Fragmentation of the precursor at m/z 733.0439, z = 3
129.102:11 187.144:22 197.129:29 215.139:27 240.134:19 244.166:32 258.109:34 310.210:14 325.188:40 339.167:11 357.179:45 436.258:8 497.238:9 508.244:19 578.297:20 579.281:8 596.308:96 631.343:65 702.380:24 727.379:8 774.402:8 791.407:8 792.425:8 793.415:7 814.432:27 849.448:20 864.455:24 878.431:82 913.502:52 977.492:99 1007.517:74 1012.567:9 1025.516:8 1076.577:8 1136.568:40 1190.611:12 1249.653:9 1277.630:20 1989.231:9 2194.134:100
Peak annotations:
- y2, 244.166
- y7, 791.407
- y8, 878.431
- y9, 977.492
- y10, 1076.577
- y11, 1190.611
- y12, 1277.630
- b2, 258.109
- b3, 357.179
- b6, 596.308
- b8, 792.425
- b10, 1007.517
- y1-H2O, 129.102
- y8-CH4SO, 814.432
- y9-CH4SO, 913.502
- y10-CH4SO, 1012.567
- b3-H2O, 339.167
- b5-NH3, 508.244
- b6-H2O, 578.297
- b6-NH3, 579.281
- b8-H2O, 774.402
- prec-NH3³⁺, 727.379
- int. VP, 197.129
- int. PAA, 240.134
- int. PVQ, 325.188
- int. PAAPV, 436.258
Proposed sequence: QEVPAAPVQSNVVSDIM[Oxidation]ATPK
Probability correct: 99%
Chemical formula: C94H157N25O33S; Monoisotopic mass: 2196.1096 Da; Explained intensity: 68%; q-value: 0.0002; Protein: Ecotropic viral integration site 5 ortholog isoform X1 (LOC113495583, A0A7E5VPF0); Organism: Trichoplusia ni; Precursor neutral mass: 2196.110 Da; Order taken from the database: Q1-E2, P4-A6, P7-V8, D15-T19, P20-K21

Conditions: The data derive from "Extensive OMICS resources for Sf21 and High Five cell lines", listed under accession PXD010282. Organisms in this study: Spodoptera frugiperda and Trichoplusia ni. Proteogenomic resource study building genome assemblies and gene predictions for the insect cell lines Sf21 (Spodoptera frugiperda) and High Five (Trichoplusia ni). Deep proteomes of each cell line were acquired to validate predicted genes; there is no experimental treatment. Sample details: strain: High Five; material: cells; extract: tryptic peptides, high pH reversed-phase prefractionated; method: MaxQuant Andromeda peak list, HCD FTMS. Digested with trypsin. These are deconvoluted peaks, so an ion of higher charge, the precursor included, can appear at its 1+ m/z.